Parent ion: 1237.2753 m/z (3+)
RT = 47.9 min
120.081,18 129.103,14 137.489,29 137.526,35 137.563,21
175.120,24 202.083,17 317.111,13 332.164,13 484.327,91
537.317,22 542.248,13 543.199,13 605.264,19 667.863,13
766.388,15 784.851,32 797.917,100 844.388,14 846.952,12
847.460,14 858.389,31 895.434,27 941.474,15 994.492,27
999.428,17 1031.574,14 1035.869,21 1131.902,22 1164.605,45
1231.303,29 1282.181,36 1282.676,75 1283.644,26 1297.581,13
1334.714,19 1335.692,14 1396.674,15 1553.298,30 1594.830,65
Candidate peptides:
#1 NSDPEPDKWDIVGDFIASEPYGLGLVENDSKFR (0.90)
PTMs: none
Chemical formula: C166H245N41O56
Precursor mass error: +12.3 ppm
Intensity explained: 48%
Source protein: Amino acid ABC transporter, periplasmic amino acid-binding protein (DVU_2342, Q729K8)
Position in protein: 196-228
Species: Nitratidesulfovibrio vulgaris
Order not shown by the fragments: N1-S2, P4-I11, V12-D14, A17-E19, P20-Y21, G22-L23, G24-L25, N28-D29, S30-F32
Peak identities: 797.917 is y14^2+ | 1594.830 is y14 | 1164.605 is y10 | 784.851 is b14^2+ | 858.389 is b15^2+ | 895.434 is y7 | 994.492 is y8 | 175.120 is y1 | 1131.902 is y30^3+ | 537.317 is y4 | 1334.714 is y12 | 120.081 is Imm-F | 202.083 is b2 | 766.388 is y6 | 941.474 is y17^2+ | 667.863 is y12^2+ | 1297.581 is b11 | 317.111 is b3

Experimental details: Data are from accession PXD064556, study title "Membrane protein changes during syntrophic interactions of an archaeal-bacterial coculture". Species in the dataset: Nitratidesulfovibrio vulgaris str. Hildenborough and Methanococcus maripaludis S2. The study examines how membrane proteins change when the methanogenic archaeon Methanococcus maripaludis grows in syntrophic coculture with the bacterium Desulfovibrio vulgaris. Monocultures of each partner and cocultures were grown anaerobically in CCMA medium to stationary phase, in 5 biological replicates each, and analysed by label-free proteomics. The digesting enzyme was trypsin. Peptides were fragmented with HCD and the spectra were recorded on Orbitrap Exploris 480.